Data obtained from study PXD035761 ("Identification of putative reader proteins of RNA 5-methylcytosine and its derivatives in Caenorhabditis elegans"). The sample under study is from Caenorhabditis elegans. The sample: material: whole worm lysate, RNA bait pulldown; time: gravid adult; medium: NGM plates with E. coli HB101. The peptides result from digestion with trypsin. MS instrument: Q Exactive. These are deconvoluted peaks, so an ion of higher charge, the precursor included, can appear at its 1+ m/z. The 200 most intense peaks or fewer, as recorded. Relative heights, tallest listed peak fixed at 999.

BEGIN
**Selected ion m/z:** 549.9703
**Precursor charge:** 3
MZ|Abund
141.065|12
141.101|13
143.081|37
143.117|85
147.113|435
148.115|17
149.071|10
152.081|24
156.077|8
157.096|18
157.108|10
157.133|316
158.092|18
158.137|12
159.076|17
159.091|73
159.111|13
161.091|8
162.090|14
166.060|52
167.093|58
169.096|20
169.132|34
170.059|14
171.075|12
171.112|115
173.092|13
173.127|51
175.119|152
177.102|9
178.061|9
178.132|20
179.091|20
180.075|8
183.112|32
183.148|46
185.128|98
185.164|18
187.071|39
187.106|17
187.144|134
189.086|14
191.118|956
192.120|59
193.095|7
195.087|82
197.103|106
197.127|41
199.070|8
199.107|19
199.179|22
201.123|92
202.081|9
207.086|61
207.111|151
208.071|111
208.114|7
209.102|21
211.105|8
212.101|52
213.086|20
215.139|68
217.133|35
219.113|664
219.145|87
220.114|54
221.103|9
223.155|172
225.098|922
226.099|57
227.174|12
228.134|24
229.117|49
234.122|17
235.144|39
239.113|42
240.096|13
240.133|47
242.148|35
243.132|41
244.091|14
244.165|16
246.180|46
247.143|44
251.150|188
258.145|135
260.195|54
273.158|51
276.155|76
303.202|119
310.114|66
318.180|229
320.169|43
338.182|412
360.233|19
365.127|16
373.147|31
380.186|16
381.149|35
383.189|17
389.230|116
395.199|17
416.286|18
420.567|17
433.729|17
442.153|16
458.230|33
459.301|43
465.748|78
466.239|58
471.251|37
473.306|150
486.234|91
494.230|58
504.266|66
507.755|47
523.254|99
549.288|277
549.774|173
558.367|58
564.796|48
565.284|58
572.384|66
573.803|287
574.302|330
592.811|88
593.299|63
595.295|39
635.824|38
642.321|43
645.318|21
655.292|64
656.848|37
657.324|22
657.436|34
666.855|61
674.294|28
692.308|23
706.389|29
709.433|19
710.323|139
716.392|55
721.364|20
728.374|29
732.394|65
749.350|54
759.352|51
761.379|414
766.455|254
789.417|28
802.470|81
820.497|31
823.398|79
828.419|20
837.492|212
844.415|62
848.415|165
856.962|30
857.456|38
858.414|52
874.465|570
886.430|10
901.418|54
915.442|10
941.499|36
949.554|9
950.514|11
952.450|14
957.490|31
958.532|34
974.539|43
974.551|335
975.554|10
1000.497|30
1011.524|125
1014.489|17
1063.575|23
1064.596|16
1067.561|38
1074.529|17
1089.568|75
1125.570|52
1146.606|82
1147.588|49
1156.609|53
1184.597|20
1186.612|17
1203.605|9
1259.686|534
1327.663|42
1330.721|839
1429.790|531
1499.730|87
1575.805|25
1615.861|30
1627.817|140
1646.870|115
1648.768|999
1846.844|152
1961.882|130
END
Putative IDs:
- AFVAIGDHAGHVGLGVK [99%]
Modified residues: none; Elemental formula: C75H118N22O20; Calculated mass: 1646.8893 Da; Error: -0.1 ppm; Bond coverage: 13 of 16; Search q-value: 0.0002; Protein match: Small ribosomal subunit protein uS5 (rps-2, P51403); Position in protein: 122-138; Taxon: Caenorhabditis elegans; Neutral mass: 1646.889 Da
Peak identities: 147.113 -> y(1), 148.115 -> y(1) isotope, 191.118 -> a(2), 192.120 -> a(2) isotope, 219.113 -> b(2), 220.114 -> b(2) isotope, 228.134 -> int(GLG), 242.148 -> int(AIG), 246.180 -> y(2), 303.202 -> y(3), 310.114 -> int(GDH), 318.180 -> b(3), 381.149 -> int(GDHA), 416.286 -> y(4), 473.306 -> y(5), 564.796 -> y(12)-18^2, 573.803 -> y(12)^2, 574.302 -> y(12)^2 isotope, 706.389 -> y(15)-18^2, 709.433 -> y(7), 766.455 -> y(8), 837.492 -> y(9), 974.551 -> y(10), 975.554 -> y(10) isotope, 1146.606 -> y(12), 1259.686 -> y(13), 1330.721 -> y(14), 1429.790 -> y(15)